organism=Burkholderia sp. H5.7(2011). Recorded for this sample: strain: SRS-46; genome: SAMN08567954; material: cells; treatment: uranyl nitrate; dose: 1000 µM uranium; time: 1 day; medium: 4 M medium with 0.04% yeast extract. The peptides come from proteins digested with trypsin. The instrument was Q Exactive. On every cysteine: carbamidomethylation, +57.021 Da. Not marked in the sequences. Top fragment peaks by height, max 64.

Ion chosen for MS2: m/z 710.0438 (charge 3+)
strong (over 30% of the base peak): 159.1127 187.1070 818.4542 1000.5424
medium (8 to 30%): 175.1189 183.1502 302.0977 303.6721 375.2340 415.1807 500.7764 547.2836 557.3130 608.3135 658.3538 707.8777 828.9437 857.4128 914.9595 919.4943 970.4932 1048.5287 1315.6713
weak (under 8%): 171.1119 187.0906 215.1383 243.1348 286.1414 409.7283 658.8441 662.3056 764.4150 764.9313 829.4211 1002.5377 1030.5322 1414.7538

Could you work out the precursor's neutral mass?
2127.110 Da, the result of (m/z minus 1.00728) times 3.

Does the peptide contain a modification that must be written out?
None.

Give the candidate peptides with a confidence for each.
SVIGDEIVSDIPLKDGDSLR
Confidence in the match: almost certain

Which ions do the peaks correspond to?
175.1189 → y1
375.2340 → y3
547.2836 → y5
662.3056 → y6
1000.5424 → y9
500.7764 → y9^2+
557.3130 → y10^2+
1315.6713 → y12
658.3538 → y12^2+
1414.7538 → y13
707.8777 → y13^2+
764.4150 → y14^2+
828.9437 → y15^2+
914.9595 → y17^2+
187.1070 → b2
159.1127 → a2
171.1119 → IG internal
215.1383 → EI-28 internal
243.1348 → EI internal
286.1414 → IGD internal
302.0977 → GDE internal
415.1807 → IGDE internal

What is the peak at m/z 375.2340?
m/z 375.2340: y3, the last 3 residues (SLR), charge 1+.

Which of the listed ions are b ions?
b2.

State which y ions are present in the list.
y1, y3, y5, y6, y9, y10, y12, y13, y14, y15 and y17.